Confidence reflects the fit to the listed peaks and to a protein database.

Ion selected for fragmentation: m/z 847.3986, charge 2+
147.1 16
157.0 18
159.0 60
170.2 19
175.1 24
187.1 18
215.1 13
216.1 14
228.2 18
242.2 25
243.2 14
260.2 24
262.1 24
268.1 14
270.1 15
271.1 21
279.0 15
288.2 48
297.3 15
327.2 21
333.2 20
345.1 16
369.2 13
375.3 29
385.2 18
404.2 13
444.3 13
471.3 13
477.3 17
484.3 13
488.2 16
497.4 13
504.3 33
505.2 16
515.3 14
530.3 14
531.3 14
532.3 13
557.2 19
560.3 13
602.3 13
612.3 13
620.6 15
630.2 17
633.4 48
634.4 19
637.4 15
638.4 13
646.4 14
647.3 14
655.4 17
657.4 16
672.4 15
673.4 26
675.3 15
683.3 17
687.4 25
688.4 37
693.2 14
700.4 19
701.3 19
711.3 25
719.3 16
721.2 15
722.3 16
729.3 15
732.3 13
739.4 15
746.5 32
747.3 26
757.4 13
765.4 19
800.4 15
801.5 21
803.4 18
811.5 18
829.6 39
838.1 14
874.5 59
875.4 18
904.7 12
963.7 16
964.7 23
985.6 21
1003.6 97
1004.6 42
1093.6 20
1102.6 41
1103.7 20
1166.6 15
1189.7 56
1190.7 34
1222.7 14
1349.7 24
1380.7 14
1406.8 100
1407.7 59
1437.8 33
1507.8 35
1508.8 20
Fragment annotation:
175.1  y1 +R
262.1  y2 +S
375.3  y3 +L
504.3  y4 +E
633.4  y5 +E
746.5  y6 +L
874.5  y7 +Q
1003.6  y8 +E
1102.6  y9 +V
1189.7  y10 +S
1349.7  y11 +C[+57.0215]
675.3  y11(2+)
1406.8  y12 +G
1507.8  y13 +T
288.2  b2 +WT
345.1  b3 +G
985.6  y8-H2O
270.1  b2-H2O
327.2  b3-H2O
673.4  b6-H2O
260.2  a2
477.3  a4
634.4  y5 M+1
875.4  y7 M+1
1004.6  y8 M+1
1103.7  y9 M+1
1407.7  y12 M+1
1508.8  y13 M+1
Proposed peptide: WTGC[+57.0215]SVEQLEELSR
ID confidence: 99%
PTMs: carbamidomethylation on C4; Calculated monoisotopic mass: 1692.7777 Da; Intensity explained: 43%; Cleavages seen: 13 of 13; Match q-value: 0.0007; Measured neutral mass: 1692.783 Da; Order taken from the database: none

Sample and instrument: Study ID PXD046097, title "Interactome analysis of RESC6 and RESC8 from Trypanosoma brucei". Taxon: Trypanosoma brucei. Proteolysis was carried out with trypsin. Data were collected with HCD fragmentation on Orbitrap Fusion Lumos. Low-resolution MS/MS; allow 0.5 m/z on fragment masses.